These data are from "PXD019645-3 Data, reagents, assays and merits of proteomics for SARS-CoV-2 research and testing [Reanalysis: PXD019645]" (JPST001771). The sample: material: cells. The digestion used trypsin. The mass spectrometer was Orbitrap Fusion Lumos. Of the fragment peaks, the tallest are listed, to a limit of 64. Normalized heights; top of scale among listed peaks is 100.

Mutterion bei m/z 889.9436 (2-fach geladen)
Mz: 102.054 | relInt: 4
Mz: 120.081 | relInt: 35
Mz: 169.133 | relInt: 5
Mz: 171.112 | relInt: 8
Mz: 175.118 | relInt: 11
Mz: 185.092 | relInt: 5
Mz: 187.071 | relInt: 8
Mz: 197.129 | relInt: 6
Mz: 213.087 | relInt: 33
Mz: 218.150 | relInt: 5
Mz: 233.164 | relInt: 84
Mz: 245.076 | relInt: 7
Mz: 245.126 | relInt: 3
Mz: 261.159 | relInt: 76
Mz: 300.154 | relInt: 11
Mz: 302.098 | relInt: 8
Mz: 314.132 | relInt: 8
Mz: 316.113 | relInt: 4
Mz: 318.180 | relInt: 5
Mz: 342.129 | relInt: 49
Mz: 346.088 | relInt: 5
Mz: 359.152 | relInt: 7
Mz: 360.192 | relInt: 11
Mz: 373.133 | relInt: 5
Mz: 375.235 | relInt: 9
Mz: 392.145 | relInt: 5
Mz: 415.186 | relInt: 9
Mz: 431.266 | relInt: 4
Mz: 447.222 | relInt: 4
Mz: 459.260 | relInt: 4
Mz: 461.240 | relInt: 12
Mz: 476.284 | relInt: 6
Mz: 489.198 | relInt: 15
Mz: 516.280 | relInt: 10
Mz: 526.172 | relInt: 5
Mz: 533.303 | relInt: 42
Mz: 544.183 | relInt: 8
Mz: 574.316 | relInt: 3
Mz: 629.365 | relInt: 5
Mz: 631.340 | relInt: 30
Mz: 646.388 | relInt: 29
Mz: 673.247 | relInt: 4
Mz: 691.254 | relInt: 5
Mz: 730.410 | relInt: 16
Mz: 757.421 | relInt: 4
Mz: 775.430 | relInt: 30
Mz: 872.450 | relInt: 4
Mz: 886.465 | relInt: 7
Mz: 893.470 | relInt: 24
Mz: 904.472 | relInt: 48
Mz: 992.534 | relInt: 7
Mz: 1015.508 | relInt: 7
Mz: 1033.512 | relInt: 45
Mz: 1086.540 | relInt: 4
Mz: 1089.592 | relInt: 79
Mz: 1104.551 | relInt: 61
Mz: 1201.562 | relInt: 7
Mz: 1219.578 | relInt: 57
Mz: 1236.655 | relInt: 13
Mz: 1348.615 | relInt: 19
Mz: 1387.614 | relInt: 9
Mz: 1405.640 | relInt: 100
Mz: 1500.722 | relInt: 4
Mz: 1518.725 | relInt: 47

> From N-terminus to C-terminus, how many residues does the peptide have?
The peptide is 16 residues long.

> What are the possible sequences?
IFLGEDAEEEIGTLSR
Probability correct: 99%

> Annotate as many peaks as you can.
102.054 (imm. E); 120.081 (imm. F); 171.112 (internal LG); 175.118 (y1); 187.071 (internal GE); 233.164 (a2); 245.076 (internal ED); 245.126 (y2-NH3); 261.159 (b2); 300.154 (internal LGE); 302.098 (internal GED); 316.113 (internal EDA); 318.180 (internal FLG); 373.133 (internal GEDA); 375.235 (y3); 431.266 (b4); 447.222 (internal FLGE); 459.260 (y4-NH3); 476.284 (y4); 516.280 (y5-NH3); 533.303 (y5); 629.365 (y6-NH3); 646.388 (y6); 757.421 (y7-H2O); 775.430 (y7); 886.465 (y8-H2O); 904.472 (y8); 1015.508 (y9-H2O); 1033.512 (y9); 1086.540 (y10-H2O); 1104.551 (y10); 1201.562 (y11-H2O); 1219.578 (y11); 1348.615 (y12); 1405.640 (y13); 1500.722 (y14-H2O); 1518.725 (y14)
Probably co-isolated: DSPDEFPVYVGINEAK [z=2] - 218.150 (y2); 574.316 (y5); 631.340 (y6); 691.254 (b6); 730.410 (y7); 893.470 (y8); 992.534 (y9); 1089.592 (y10); 1236.655 (y11)